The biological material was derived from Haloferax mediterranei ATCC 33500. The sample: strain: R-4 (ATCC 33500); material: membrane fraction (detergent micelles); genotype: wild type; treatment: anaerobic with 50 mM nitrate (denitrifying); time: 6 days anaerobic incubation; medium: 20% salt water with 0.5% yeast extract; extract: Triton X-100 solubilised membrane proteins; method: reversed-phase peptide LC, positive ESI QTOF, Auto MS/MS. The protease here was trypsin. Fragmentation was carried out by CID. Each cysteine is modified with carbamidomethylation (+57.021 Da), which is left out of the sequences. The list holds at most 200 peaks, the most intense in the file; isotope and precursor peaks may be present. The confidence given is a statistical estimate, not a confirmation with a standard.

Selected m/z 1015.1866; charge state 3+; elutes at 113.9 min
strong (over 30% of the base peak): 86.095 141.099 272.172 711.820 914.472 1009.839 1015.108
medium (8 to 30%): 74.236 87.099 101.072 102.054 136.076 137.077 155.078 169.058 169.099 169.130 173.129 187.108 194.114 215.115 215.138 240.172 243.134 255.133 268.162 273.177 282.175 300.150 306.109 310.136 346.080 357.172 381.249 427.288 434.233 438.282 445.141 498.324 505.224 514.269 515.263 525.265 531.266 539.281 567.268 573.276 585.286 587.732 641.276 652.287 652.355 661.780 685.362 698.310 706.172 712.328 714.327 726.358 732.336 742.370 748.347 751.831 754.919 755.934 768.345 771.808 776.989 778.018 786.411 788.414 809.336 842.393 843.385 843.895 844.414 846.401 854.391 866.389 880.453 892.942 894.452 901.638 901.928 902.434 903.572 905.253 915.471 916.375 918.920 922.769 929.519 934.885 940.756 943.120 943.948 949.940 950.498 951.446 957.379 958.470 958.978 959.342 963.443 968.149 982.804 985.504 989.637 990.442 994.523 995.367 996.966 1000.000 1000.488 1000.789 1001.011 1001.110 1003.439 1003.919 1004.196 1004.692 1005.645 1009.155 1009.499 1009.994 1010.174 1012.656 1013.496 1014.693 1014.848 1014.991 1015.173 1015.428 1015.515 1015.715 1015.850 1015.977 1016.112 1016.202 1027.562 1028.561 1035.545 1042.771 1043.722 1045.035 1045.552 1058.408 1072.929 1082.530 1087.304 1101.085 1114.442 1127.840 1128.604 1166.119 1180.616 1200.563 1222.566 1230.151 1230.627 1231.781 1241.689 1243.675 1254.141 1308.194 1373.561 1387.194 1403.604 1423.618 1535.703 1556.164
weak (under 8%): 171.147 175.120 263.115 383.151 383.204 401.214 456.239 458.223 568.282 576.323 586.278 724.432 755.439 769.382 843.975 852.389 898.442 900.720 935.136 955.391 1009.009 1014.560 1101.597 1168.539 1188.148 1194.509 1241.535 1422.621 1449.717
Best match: ELEGGVEELTEVDLPAVLTIQTGINEPR + a sodium ion in place of a proton (+21.982 Da) (site open) [probable]
Protein match: Electron transfer flavoprotein beta subunit (etfB, I3R1C0) | Protein's organism: Haloferax mediterranei
Peak annotations: {"86.095": "imm. L/I", "87.099": "imm. L/I iso1", "101.072": "imm. Q", "102.054": "a1", "175.120": "y1", "215.138": "a2", "243.134": "b2", "272.172": "y2", "273.177": "y2 iso1", "381.249": "int(LPAV)", "383.204": "y3-H2O", "401.214": "y3", "515.263": "y4", "567.268": "b6-H2O", "585.286": "b6", "685.362": "y6", "714.327": "b7", "754.919": "y14++", "769.382": "y7-NH3", "786.411": "y7", "843.385": "b8", "914.472": "y8", "915.471": "y8 iso1", "929.519": "y17++", "985.504": "y18-NH3++", "1027.562": "y9", "1028.561": "y9 iso1", "1035.545": "y19-H2O++", "1101.085": "y20++", "1128.604": "y10", "1168.539": "b11-H2O", "1230.151": "y22++", "1241.689": "y11", "1308.194": "y24++", "1422.621": "b13", "1423.618": "b13 iso1", "1535.703": "b14"}